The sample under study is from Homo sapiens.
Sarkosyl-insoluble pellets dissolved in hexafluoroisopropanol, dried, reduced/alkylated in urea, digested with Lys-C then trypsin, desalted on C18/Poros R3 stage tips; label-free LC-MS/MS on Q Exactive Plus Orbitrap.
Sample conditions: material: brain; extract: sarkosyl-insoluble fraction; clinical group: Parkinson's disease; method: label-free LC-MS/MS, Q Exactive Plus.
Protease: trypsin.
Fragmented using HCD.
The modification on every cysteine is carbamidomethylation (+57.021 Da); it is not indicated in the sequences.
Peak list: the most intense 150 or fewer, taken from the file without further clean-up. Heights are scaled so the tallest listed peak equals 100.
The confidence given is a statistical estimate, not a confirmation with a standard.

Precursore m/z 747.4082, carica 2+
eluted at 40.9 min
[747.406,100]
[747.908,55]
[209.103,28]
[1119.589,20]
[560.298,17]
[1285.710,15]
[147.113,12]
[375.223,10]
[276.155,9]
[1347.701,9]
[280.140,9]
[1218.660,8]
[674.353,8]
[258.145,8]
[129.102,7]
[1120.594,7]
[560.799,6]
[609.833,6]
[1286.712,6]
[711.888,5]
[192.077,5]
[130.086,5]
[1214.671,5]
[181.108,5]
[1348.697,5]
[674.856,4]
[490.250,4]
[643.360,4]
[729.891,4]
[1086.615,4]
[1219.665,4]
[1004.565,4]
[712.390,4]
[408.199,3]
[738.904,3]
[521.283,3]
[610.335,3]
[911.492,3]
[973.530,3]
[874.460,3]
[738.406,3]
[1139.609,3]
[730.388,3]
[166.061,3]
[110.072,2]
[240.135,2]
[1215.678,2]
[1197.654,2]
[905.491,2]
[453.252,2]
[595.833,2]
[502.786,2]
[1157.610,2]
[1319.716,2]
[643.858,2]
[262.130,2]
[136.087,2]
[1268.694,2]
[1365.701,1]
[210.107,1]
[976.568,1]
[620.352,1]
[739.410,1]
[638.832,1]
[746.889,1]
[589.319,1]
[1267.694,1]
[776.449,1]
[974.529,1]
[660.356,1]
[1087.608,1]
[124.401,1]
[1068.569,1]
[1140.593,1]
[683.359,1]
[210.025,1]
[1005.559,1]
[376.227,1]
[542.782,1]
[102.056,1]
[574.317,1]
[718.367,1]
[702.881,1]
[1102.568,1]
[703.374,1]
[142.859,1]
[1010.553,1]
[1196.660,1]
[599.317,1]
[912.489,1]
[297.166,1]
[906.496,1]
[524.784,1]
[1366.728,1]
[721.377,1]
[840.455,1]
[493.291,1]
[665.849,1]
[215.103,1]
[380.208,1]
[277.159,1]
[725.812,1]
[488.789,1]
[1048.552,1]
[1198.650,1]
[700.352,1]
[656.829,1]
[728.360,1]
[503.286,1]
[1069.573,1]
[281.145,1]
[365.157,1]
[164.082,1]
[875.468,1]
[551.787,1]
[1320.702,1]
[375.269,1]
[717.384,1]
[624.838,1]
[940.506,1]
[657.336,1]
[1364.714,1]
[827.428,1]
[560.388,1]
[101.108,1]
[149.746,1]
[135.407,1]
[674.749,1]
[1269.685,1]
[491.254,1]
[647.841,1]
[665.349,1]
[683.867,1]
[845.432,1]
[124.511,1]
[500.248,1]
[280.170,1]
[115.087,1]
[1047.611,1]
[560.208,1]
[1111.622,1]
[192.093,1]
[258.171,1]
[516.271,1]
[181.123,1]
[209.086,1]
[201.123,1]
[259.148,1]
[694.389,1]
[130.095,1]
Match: AHAQLVREVDVEK (0.99)
Mods: none
Calculated mass: 1492.7998 Da
Mass error: +1.4 ppm
Matched intensity: 87%
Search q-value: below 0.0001
Neutral mass: 1492.802 Da
Labelled peaks: 147.113: y1, 276.155: y2, 375.223: y3, 490.250: y4, 589.319: y5, 718.367: y6, 874.460: y7, 973.530: y8, 1086.615: y9, 1214.671: y10, 1285.710: y11, 643.360: y11^2, 711.888: y12^2, 209.103: b2, 280.140: b3, 408.199: b4, 521.283: b5, 620.352: b6, 776.449: b7, 905.491: b8, 453.252: b8^2, 1004.565: b9, 502.786: b9^2, 1119.589: b10, 560.298: b10^2, 1218.660: b11, 609.833: b11^2, 1347.701: b12, 674.353: b12^2, 129.102: y1-H2O, 130.086: y1-NH3, 258.145: y2-H2O, 700.352: y6-H2O, 1196.660: y10-H2O, 1197.654: y10-NH3, 1267.694: y11-H2O, 1268.694: y11-NH3, 702.881: y12-H2O^2, 703.374: y12-NH3^2, 262.130: b3-H2O, 1102.568: b10-NH3, 551.787: b10-NH3^2, 665.349: b12-H2O^2, 181.108: a2, 493.291: a5, 976.568: a9, 738.406: prec-H2O^2, 747.406: prec^2, 215.103: VD internal, 500.248: REVD internal, 101.108: imm K, 102.056: imm E, 110.072: imm H, 210.107: b2+i, 259.148: y2-H2O+i, 277.159: y2+i, 281.145: b3+i, 376.227: y3+i, 491.254: y4+i, 503.286: b9^2+i, 560.799: b10^2+i, 610.335: b11^2+i, 643.858: y11^2+i, 665.849: b12-H2O^2+i, 674.856: b12^2+i, 712.390: y12^2+i, 738.904: prec-H2O^2+i, 739.410: prec-H2O^2+2i, 747.908: prec^2+i, 875.468: y7+i, 906.496: b8+i, 974.529: y8+i, 1005.559: b9+i, 1120.594: b10+i, 1198.650: y10-NH3+i, 1215.678: y10+i, 1219.665: b11+i, 1286.712: y11+i, 1348.697: b12+i